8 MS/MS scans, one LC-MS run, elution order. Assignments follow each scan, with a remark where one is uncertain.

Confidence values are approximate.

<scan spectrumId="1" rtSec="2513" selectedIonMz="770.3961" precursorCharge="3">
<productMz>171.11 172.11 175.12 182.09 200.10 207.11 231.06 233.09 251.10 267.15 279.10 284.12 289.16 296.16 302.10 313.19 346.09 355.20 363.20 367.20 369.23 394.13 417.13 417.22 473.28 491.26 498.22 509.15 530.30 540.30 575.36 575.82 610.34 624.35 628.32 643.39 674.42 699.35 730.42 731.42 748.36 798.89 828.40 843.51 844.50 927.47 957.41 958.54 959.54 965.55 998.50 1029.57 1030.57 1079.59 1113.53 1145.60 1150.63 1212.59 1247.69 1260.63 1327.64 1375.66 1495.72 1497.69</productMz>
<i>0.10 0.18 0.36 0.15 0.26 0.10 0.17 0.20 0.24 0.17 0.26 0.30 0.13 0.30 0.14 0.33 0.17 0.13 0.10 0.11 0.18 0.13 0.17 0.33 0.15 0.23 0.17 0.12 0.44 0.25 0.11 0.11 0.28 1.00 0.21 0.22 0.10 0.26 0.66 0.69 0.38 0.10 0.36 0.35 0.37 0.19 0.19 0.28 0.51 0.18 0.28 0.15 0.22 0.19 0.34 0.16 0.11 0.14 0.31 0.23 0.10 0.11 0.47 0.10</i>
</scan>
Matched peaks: 175.12 -> y1 +R, 491.26 -> y5, 628.32 -> y6 +H, 699.35 -> y7 +A, 828.40 -> y8 +E, 927.47 -> y9 +V, 998.50 -> y10 +A, 1113.53 -> y11 +D, 1212.59 -> y12 +V, 1495.72 -> y15 +PAD, 748.36 -> y15^2, 798.89 -> y16^2 +T, 200.10 -> b2 +QA, 313.19 -> b3 +L, 182.09 -> b2-H2O, 296.16 -> b3-NH3, 367.20 -> b4-NH3, 172.11 -> a2, 284.12 -> internal PAD, 498.22 -> internal PADVD
Proposed peptide: QALASAGLTPADVDAVEAHGTGTR isolated at M+1
Confidence in the match: probable, 90%
Molecular formula: C96H158N30O36
Monoisotopic mass: 2307.1455 Da
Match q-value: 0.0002
Measured neutral mass: 2308.166 Da (M+1 peak)

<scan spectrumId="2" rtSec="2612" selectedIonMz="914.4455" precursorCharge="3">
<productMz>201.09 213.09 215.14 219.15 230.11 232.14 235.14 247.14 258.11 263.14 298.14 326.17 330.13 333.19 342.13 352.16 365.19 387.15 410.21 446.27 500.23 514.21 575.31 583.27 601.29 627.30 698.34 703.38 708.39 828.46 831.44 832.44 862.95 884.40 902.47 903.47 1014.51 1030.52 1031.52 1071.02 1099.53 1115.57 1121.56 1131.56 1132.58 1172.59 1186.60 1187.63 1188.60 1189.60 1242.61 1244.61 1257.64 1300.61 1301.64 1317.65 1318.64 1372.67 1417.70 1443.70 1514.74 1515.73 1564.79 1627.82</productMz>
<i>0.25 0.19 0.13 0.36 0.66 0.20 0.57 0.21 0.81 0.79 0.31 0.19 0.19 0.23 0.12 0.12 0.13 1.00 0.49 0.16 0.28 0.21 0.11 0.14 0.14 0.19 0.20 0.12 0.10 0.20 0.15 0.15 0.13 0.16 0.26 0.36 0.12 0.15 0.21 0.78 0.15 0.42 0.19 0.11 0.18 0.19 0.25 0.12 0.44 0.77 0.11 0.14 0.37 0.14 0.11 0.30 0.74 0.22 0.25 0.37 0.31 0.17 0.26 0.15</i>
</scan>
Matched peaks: 828.46 -> y7, 1115.57 -> y10 +GTE, 1186.60 -> y11 +A, 1257.64 -> y12 +A, 1372.67 -> y13 +D, 1443.70 -> y14 +A, 1514.74 -> y15 +A, 1627.82 -> y16 +L, 1071.02 -> y21^2, 1121.56 -> y22^2 +T, 1242.61 -> y24^2 +EL, 258.11 -> b2 +[+57.0215]-AE, 387.15 -> b3 +E, 500.23 -> b4 +L, 601.29 -> b5 +T, 698.34 -> b6 +P, 583.27 -> b5-H2O, 230.11 -> a2, 298.14 -> internal PAE, 514.21 -> internal PAESE, 627.30 -> internal PAESEL
Proposed peptide: [+57.0215]-AEELTPAESELAADAAGTEGEERPIK
Confidence in the match: possible, 60%
Other candidates: AE[+57.0215]ELTPAESELAADAAGTEGEERPIK, unlikely, 10%; anything else, unlikely, 30%
Positional isomers that this scan does not fully resolve.
Measured neutral mass: 2740.315 Da

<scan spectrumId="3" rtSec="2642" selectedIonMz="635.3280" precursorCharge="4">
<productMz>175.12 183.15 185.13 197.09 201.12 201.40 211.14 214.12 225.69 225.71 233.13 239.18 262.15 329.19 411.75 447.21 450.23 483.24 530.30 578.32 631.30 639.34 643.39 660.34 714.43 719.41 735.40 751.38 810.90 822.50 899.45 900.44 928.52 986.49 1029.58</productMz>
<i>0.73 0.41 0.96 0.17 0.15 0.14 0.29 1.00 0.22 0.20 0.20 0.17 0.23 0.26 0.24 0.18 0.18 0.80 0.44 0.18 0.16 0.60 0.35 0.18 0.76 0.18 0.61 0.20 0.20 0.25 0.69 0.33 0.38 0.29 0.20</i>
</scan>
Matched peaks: 175.12 -> y1 +R, 483.24 -> y5, 639.34 -> y7 +GV, 899.45 -> y9 +PY, 450.23 -> y9^2, 986.49 -> y10 +S, 631.30 -> y13^2 +GSM, 185.13 -> b2 +AL, 530.30 -> b5-NH3, 643.39 -> b6-NH3, 1029.58 -> b10-NH3, 810.90 -> b16-H2O^2, 214.12 -> internal GVG
Proposed peptide: ALKPHLLGSEVMGSMSPYGVGGGHR isolated at M+1
Confidence in the match: probable, 90%
Molecular formula: C110H177N33O32S2
Monoisotopic mass: 2536.2679 Da
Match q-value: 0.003
Protein: N-acetyl-gamma-glutamyl-phosphate reductase (argC, A0ABY6I2N1)
Organism: Streptomyces peucetius
Measured neutral mass: 2537.283 Da (M+1 peak)

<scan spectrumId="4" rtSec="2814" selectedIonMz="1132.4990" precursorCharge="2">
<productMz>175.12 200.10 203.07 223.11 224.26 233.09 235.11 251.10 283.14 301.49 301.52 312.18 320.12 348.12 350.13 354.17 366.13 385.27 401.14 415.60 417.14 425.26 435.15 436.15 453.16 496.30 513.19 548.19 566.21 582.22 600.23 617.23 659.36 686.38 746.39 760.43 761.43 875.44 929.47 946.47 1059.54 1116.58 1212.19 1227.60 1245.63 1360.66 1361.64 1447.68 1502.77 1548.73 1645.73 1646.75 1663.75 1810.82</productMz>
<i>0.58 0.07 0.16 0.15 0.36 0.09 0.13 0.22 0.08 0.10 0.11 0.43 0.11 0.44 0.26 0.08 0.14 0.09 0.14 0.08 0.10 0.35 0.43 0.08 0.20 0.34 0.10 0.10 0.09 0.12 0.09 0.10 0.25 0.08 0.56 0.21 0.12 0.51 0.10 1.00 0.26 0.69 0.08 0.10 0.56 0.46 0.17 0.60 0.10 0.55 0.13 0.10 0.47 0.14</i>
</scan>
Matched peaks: 175.12 -> y1 +R, 312.18 -> y2 +H, 425.26 -> y3 +L, 496.30 -> y4 +A, 659.36 -> y5 +Y, 746.39 -> y6 +S, 875.44 -> y7 +E, 946.47 -> y8 +A, 1116.58 -> y10 +GL, 1245.63 -> y11 +E, 1360.66 -> y12 +D, 1447.68 -> y13 +S, 1548.73 -> y14 +T, 1663.75 -> y15 +D, 1810.82 -> y16 +F, 203.07 -> b2 +DS, 366.13 -> b3 +Y, 453.16 -> b4 +S, 600.23 -> b5 +F, 1227.60 -> y11-H2O, 1645.73 -> y15-H2O, 1646.75 -> y15-NH3, 348.12 -> b3-H2O, 435.15 -> b4-H2O, 582.22 -> b5-H2O, 223.11 -> internal SY-CO, 233.09 -> internal SY-H2O, 235.11 -> internal SF, 251.10 -> internal SY, 350.13 -> internal SFD
Proposed peptide: DSYSFDTSDEGLAESYALHR isolated at M+1
Confidence in the match: confident, 99%
Molecular formula: C97H139N25O38
Monoisotopic mass: 2261.9713 Da
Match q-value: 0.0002
Protein: Proline--tRNA ligase (proS, A0ABY6IFW4)
Organism: Streptomyces peucetius
Measured neutral mass: 2262.983 Da (M+1 peak)

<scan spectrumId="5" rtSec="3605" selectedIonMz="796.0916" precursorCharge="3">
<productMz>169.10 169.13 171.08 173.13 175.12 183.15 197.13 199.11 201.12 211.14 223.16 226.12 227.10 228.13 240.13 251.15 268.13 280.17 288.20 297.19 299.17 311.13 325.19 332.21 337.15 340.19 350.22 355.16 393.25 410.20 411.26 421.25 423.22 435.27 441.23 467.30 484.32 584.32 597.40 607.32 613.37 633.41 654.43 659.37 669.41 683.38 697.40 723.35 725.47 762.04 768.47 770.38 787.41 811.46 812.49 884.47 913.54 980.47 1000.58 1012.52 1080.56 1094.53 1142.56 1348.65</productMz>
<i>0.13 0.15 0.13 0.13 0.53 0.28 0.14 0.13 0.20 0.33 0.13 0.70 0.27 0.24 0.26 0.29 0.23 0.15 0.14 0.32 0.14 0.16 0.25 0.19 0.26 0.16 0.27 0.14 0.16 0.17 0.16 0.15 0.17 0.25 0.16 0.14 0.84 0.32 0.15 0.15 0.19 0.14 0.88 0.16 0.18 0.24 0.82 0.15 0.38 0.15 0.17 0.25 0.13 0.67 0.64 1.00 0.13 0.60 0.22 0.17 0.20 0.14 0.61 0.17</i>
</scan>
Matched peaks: 175.12 -> y1 +R, 288.20 -> y2 +L, 484.32 -> y4 +PV, 597.40 -> y5 +I, 654.43 -> y6 +G, 725.47 -> y7 +A, 812.49 -> y8 +S, 913.54 -> y9 +T, 1000.58 -> y10 +S, 467.30 -> y4-NH3, 1012.52 -> y20-NH3^2, 240.13 -> b3-H2O, 340.19 -> internal PEL, 441.23 -> internal TPEL
Proposed peptide: ASVSTPELTVVDDASTSAGIPVLR isolated at M+1
Confidence in the match: probable, 90%
Molecular formula: C102H173N27O38
Monoisotopic mass: 2384.2435 Da
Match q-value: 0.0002
Measured neutral mass: 2385.253 Da (M+1 peak)

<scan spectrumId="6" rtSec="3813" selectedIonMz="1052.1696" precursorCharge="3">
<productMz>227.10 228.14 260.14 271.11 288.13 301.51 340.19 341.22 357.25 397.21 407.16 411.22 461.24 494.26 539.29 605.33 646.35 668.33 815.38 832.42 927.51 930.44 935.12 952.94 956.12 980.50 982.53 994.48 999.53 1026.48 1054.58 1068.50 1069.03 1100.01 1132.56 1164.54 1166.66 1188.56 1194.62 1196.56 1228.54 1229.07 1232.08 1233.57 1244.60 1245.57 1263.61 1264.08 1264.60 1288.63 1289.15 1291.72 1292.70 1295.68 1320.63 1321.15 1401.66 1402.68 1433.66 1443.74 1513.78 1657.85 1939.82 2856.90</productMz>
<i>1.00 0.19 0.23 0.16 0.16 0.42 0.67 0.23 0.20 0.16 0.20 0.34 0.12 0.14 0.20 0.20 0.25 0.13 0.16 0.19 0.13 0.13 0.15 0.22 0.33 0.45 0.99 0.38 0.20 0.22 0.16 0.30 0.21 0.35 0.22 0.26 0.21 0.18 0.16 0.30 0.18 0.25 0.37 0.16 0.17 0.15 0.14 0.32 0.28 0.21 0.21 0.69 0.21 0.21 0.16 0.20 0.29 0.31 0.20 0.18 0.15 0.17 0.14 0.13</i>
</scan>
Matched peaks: 605.33 -> y5, 980.50 -> y8 +FVE, 1263.61 -> y11 +PAD, 952.94 -> y17^2, 1026.48 -> y18^2 +F, 1100.01 -> y19^2 +F, 1164.54 -> y20^2 +E, 1228.54 -> y21^2 +Q, 1264.08 -> y22^2 +A, 1320.63 -> y23^2 +L, 1433.66 -> y25^2 +PE, 956.12 -> y25^3, 288.13 -> b2 +WT, 1402.68 -> y12-NH3, 994.48 -> y18-CH4SO^2, 1196.56 -> y21-CH4SO^2, 1232.08 -> y22-CH4SO^2, 1288.63 -> y23-CH4SO^2, 260.14 -> a2, 1264.60 -> y11+i
Proposed peptide: WTPELAQEFFGM[+15.9949]HSGRPADFVESELTR isolated at M+1
Confidence in the match: probable, 90%
Molecular formula: C141H205N37O44S
Monoisotopic mass: 3152.4662 Da
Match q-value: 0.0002
Protein: DUF885 domain-containing protein (OGH68_04940, A0ABY6I1W2)
Organism: Streptomyces peucetius
Measured neutral mass: 3153.487 Da (M+1 peak)

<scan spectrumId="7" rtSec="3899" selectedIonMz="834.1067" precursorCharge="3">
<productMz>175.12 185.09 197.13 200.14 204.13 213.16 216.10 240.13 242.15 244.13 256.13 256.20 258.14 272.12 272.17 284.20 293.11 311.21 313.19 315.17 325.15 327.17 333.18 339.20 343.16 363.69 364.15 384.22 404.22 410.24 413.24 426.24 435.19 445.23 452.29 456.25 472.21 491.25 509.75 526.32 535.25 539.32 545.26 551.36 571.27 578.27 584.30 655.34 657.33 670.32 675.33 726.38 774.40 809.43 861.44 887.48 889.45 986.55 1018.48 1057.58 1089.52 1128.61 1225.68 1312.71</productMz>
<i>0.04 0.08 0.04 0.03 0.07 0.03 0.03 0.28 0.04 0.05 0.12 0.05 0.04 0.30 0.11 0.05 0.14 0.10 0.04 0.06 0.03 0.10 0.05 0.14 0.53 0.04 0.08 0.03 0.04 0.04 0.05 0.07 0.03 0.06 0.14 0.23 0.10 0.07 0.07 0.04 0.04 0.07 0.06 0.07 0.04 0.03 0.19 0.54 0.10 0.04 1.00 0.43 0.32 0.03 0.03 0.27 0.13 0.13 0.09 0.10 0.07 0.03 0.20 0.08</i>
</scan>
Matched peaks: 204.13 -> y2 +GK, 333.18 -> y3 +E, 404.22 -> y4 +A, 491.25 -> y5 +S, 578.27 -> y6 +S, 675.33 -> y7 +P, 774.40 -> y8 +V, 887.48 -> y9 +L, 986.55 -> y10 +V, 1057.58 -> y11 +A, 1225.68 -> y13 +PA, 1312.71 -> y14 +S, 272.12 -> b2 +[+57.0215]-VD, 343.16 -> b3 +A, 456.25 -> b4 +L, 584.30 -> b5 +Q, 655.34 -> b6 +A, 726.38 -> b7 +A, 889.45 -> b8 +Y, 1018.48 -> b9 +E, 1089.52 -> b10 +A, 657.33 -> y7-H2O, 325.15 -> b3-H2O, 244.13 -> a2, 315.17 -> a3, 185.09 -> internal SP, 197.13 -> internal VP, 213.16 -> internal VL, 240.13 -> internal PAA, 242.15 -> internal LQ, 256.13 -> internal SPA, 258.14 -> internal AVS, 284.20 -> internal AVL, 293.11 -> internal YE, 313.19 -> internal ALQ, 327.17 -> internal SPAA, 339.20 -> internal PAAV, 364.15 -> internal AYE, 384.22 -> internal ALQA, 435.19 -> internal AAYE, 452.29 -> internal PAAVL, 472.21 -> internal PSSAE, 551.36 -> internal PAAVLV
Proposed peptide: [+57.0215]-VDALQAAYEAVSPAAVLVPSSAEGK
Confidence in the match: likely, 75%
Other candidates: anything else, unlikely, 25%
Measured neutral mass: 2499.298 Da

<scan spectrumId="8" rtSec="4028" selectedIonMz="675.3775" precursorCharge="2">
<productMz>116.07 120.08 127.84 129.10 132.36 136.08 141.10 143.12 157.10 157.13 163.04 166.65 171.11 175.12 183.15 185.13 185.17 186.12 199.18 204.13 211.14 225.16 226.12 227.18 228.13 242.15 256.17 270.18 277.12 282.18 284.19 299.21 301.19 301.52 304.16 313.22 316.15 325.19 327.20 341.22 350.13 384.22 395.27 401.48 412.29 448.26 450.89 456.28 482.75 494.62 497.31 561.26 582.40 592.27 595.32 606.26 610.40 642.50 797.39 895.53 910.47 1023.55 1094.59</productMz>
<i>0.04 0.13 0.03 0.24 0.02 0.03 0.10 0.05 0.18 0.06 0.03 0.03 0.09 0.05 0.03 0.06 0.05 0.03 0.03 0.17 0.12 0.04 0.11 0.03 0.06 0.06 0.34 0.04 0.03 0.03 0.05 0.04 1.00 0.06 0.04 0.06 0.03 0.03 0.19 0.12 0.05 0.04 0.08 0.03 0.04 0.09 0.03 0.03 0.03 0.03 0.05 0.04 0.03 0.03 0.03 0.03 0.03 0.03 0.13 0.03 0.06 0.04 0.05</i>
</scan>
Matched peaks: no ion series assigned
Proposed peptide: unknown
Measured neutral mass: 1348.740 Da

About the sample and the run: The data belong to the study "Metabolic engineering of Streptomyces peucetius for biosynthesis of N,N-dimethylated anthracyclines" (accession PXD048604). The sample originates from Streptomyces peucetius subsp. caesius. For digestion, trypsin was used. Spectra from Q Exactive HF, fragmentation method HCD.